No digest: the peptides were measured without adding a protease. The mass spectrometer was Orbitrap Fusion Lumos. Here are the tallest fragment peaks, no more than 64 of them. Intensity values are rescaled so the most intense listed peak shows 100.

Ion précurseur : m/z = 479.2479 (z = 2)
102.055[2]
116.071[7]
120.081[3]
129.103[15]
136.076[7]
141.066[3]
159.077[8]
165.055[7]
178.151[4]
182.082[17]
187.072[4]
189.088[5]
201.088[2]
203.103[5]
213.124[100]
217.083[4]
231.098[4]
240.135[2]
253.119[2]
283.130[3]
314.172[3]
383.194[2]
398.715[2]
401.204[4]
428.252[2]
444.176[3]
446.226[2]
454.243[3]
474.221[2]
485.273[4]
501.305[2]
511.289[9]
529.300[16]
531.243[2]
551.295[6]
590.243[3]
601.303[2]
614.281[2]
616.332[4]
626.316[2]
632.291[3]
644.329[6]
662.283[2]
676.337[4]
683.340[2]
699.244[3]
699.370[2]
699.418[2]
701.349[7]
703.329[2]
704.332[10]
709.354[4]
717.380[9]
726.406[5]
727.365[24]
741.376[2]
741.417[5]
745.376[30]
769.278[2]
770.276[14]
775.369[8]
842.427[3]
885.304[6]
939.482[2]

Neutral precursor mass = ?
First m/z − 1.00728, then × 2: 956.481 Da.

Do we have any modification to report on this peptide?
No.

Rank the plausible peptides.
SEKEGLTPP
Assignment confidence: 99%

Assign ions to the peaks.
imm(E): 102.055
y1: 116.071
EG-CO internal: 159.077
EG internal: 187.072
a2: 189.088
y2: 213.124
b2: 217.083
y3: 314.172
EGLT internal: 401.204
KEGL internal: 428.252
a4: 446.226
b4: 474.221
b5: 531.243
a6: 616.332
b6-H2O: 626.316
b6: 644.329
a7: 717.380
b7-H2O: 727.365
y7: 741.417
b7: 745.376
b8: 842.427

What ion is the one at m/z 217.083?
The ion observed at m/z 217.083 is b2. It represents the first 2 residues (SE), charge 1+.

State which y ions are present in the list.
y1, y2, y3 and y7.